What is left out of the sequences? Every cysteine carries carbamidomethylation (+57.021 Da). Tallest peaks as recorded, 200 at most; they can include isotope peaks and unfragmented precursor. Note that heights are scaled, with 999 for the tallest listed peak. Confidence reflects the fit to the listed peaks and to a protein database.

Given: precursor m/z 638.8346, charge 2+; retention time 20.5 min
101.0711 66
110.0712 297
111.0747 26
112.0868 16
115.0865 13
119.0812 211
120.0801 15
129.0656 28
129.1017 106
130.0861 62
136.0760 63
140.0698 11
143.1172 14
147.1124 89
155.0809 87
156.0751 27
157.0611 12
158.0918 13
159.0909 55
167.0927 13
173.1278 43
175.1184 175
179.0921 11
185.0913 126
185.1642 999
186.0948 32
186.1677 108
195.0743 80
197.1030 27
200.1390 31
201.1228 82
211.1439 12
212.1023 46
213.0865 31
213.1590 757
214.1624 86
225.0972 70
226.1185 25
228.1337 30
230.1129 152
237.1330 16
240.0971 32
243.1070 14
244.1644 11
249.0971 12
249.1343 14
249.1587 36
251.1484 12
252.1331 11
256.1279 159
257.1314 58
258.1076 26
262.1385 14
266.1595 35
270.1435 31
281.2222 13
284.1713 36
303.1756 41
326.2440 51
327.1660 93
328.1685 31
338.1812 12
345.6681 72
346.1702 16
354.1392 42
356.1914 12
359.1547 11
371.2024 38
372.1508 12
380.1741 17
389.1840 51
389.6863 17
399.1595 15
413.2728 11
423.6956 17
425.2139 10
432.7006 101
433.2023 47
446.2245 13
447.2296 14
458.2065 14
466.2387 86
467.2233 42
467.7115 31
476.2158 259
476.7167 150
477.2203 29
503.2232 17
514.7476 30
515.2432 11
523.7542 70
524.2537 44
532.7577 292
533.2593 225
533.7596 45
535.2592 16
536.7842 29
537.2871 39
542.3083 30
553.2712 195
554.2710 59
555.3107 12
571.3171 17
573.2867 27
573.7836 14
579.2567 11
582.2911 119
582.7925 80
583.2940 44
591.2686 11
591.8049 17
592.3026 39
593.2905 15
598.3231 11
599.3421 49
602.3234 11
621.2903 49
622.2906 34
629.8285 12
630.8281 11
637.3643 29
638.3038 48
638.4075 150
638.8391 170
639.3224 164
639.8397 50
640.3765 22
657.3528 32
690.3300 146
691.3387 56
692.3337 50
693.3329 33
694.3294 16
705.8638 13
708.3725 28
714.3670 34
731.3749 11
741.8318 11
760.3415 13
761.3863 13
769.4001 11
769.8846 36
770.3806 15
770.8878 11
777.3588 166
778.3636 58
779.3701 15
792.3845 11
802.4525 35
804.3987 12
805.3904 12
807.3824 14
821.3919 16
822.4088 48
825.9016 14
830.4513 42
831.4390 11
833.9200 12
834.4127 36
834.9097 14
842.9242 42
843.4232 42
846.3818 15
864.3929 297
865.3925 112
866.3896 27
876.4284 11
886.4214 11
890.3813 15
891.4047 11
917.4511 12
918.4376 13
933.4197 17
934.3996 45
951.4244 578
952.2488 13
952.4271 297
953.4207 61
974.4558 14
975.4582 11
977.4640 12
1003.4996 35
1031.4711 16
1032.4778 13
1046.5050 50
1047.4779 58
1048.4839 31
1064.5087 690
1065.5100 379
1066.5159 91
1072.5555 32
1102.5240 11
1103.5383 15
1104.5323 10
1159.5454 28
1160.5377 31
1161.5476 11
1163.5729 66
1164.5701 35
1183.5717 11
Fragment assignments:
101.0711  immonium Q
110.0712  immonium H
111.0747  immonium H iso1
112.0868  immonium R-17
136.0760  immonium Y
158.0918  y1-17
173.1278  LS-28 internal
175.1184  y1
185.1642  a2
186.1677  a2 iso1
197.1030  SH-28 internal
201.1228  LS internal
213.1590  b2
214.1624  b2 iso1
225.0972  SH internal
303.1756  y2
326.2440  b3
345.6681  y5^2+
346.1702  y5^2+ iso1
389.1840  y6^2+
389.6863  y6^2+ iso1
399.1595  SSSH internal
413.2728  b4
423.6956  y7-18^2+
432.7006  y7^2+
433.2023  y7^2+ iso1
466.2387  y3
476.2158  y8^2+
476.7167  y8^2+ iso1
477.2203  y8^2+ iso2
523.7542  y9-18^2+
524.2537  y9-18^2+ iso1
532.7577  y9^2+
533.2593  y9^2+ iso1
533.7596  y9^2+ iso2
535.2592  y4-18
553.2712  y4
554.2710  y4 iso1
573.2867  y10-18^2+
573.7836  y10-18^2+ iso1
582.2911  y10^2+
582.7925  y10^2+ iso1
583.2940  y10^2+ iso2
629.8285  parent-18^2+
690.3300  y5
691.3387  y5 iso1
760.3415  y6-17
777.3588  y6
778.3636  y6 iso1
779.3701  y6 iso2
846.3818  y7-18
864.3929  y7
865.3925  y7 iso1
866.3896  y7 iso2
933.4197  y8-18
934.3996  y8-17
951.4244  y8
952.4271  y8 iso1
1046.5050  y9-18
1047.4779  y9-17
1048.4839  y9-17 iso1
1064.5087  y9
1065.5100  y9 iso1
1066.5159  y9 iso2
1163.5729  y10
1164.5701  y10 iso1
Peptide: IVLSSSHSYQR [99%]
Elemental formula: C55H89N17O18; Error: -2.0 ppm; Matched intensity: 65%; Cleavages seen: 10 of 10; From protein: Proteasome assembly chaperone 2 (PSMG2, Q969U7); Stretches of unproven order: none

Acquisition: Organism of origin: Homo sapiens. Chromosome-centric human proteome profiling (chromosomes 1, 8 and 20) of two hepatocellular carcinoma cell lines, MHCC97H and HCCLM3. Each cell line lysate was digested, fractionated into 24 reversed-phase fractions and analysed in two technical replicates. Sample conditions: run type: fraction series; strain: MHCC97H; material: cells; health: hepatocellular carcinoma; method: Q Exactive, data-dependent LC-MS/MS. Fragmentation by HCD.